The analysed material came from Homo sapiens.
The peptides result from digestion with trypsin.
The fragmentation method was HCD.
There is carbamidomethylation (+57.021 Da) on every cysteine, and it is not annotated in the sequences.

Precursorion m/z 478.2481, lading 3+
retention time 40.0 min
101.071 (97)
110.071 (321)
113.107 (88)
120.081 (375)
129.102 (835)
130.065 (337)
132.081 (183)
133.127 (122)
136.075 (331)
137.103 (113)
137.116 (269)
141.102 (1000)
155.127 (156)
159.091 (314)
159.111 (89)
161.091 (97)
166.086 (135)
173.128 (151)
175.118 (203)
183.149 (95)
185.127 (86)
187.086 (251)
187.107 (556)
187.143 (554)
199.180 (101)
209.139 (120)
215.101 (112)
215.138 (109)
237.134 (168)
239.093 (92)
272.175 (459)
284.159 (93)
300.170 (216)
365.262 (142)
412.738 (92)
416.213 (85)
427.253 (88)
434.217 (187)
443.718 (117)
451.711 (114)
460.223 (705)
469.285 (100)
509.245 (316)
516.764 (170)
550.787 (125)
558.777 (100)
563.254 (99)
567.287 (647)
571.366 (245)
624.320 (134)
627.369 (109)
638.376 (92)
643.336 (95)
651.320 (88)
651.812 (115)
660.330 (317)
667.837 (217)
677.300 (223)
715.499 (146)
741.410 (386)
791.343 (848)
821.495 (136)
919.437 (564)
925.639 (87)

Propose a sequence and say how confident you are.
LWTIKNNECVR, probability 99%

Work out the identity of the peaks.
- 791.34: y6
- 460.22: y7^2
- 567.29: y9^2
- 919.44: y7
- 272.18: a2
- 660.33: y10^2
- 159.09: immonium W
- 677.30: y5
- 300.17: b2
- 175.12: y1
- 434.22: y3
- 516.76: y8^2
- 651.81: y10-NH3^2
- 451.71: y7-NH3^2
- 558.78: y9-NH3^2
- 563.25: y4
- 651.32: y10-H2O^2